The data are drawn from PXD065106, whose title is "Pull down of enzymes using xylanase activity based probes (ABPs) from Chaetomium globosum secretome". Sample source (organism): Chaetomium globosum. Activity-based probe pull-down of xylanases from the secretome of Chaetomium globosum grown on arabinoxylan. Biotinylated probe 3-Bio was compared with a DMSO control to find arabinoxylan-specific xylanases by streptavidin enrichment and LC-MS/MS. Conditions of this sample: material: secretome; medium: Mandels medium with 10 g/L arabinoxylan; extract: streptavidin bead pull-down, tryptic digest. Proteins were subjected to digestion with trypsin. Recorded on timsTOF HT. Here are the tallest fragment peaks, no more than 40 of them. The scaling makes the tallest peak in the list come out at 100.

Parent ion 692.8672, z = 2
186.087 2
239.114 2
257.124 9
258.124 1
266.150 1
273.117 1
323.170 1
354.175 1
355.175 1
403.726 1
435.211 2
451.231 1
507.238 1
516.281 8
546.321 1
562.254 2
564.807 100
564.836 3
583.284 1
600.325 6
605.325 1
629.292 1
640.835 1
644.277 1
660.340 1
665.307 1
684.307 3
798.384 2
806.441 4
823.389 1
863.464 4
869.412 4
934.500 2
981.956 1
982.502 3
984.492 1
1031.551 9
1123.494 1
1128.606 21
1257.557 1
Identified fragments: y5 = 546.321, y7 +PY = 806.441, y7++ = 403.726, y8 +G = 863.464, y9 +A = 934.500, y10 +P = 1031.551, y10++ = 516.281, y11 +P = 1128.606, y11++ = 564.807, y12++ +A = 600.325, b2 +NA = 186.087, b3 +A = 257.124, b4 +P = 354.175, b5 +P = 451.231, b3-H2O = 239.114, internal APP = 266.150, internal PPAG = 323.170, internal PPAGPY = 583.284, internal PYSQAI = 660.340
Top hit: NAAPPAGPYSQAIK (99%)
Calculated mass: 1383.7147 Da
Precursor mass error: +3.7 ppm
Intensity explained: 83%
Cleavages seen: 7 of 13
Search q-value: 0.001
Species: Chaetomium globosum
Precursor neutral mass: 1383.720 Da
Residues the ladder does not order: N1-A2, P8-Y9, S10-K14